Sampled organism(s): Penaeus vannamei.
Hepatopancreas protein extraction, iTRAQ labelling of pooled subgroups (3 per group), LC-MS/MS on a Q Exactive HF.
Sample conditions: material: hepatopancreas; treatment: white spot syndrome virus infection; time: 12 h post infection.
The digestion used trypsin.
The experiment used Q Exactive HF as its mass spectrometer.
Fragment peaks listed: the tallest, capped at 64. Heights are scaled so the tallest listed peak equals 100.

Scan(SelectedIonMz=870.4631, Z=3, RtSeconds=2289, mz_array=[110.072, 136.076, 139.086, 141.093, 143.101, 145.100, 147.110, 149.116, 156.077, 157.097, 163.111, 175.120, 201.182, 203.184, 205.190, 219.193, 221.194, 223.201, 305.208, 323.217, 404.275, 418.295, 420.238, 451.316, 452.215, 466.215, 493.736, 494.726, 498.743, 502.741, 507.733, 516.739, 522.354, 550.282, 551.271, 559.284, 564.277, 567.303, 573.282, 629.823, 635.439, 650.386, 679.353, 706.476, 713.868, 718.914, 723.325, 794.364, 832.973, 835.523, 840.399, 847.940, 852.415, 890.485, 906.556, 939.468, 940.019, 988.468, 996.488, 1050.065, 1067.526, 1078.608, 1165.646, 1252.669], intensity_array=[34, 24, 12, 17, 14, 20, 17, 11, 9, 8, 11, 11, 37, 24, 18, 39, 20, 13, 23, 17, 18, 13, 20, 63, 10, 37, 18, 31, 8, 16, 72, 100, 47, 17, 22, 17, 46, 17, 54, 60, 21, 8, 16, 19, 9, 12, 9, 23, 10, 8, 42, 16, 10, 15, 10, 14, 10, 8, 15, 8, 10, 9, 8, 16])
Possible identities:
1) (itraq8)-DMGADHTILVSSGDAEAIAK(itraq8), 0.99
Molecular formula: C97[13C]14H185N29[15N]2O38S
Precursor error: +1.8 ppm
Intensity explained: 49%
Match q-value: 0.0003
From protein: Sorbitol dehydrogenase (C7M84_018759, A0A423SGQ4)
Taxon: Penaeus vannamei
Precursor neutral mass: 2608.367 Da
Order not shown by the fragments: M2-D5, G13-D14
Matched peaks:
mz,ion
516.74,b7++
507.73,b7-H2O++
451.32,y1
629.82,b9++
573.28,b8++
522.35,y2
564.28,b8-H2O++
466.22,b6++
110.07,H immonium
794.36,b5
635.44,y3
420.24,b1
706.48,y4
679.35,b10++
1252.67,y10
906.56,y6
852.42,b14++
1078.61,y8
713.87,b11-H2O++
1165.65,y9
835.52,y5